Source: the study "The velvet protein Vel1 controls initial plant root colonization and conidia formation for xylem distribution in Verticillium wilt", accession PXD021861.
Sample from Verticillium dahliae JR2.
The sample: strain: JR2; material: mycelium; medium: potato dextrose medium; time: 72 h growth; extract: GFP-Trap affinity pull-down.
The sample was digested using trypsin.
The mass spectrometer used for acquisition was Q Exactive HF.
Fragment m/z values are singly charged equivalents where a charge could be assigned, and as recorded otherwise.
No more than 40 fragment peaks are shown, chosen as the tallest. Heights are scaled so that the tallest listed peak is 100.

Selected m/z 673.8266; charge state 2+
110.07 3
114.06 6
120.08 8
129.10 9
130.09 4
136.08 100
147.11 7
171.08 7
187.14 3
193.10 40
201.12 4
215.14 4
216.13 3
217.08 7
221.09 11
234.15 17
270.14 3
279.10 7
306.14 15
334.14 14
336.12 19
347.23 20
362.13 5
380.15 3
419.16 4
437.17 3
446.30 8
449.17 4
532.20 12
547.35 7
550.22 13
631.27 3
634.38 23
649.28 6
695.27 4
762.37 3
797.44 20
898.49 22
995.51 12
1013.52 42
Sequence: [+42.0106]-AGYDTYSTVLSK, very strong
Modified residues: acetylation on the N-terminus | Formula: C60H91N13O22 | Calculated mass: 1345.6402 Da | Explained intensity: 93% | Bonds covered: 11 of 11 | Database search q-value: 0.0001 | Observed mass: 1345.639 Da | Residues whose order the peaks leave open: none
Matched peaks: b1 at 114.06, y1-H2O at 129.10, y1-NH3 at 130.09, imm(Y) at 136.08, y1 at 147.11, b2 at 171.08, internal-GY-CO at 193.10, internal-TV at 201.12, y2-H2O at 216.13, internal-DT at 217.08, internal-GY at 221.09, y2 at 234.15, internal-YD at 279.10, a3 at 306.14, b3 at 334.14, internal-GYD at 336.12, y3 at 347.23, internal-YDT-H2O at 362.13, internal-YDT at 380.15, internal-GYDT at 437.17, y4 at 446.30, b4 at 449.17, b5-H2O at 532.20, y5 at 547.35, b5 at 550.22, y6 at 634.38, b6-H2O at 695.27, y7 at 797.44, y8 at 898.49, y9-H2O at 995.51, y9 at 1013.52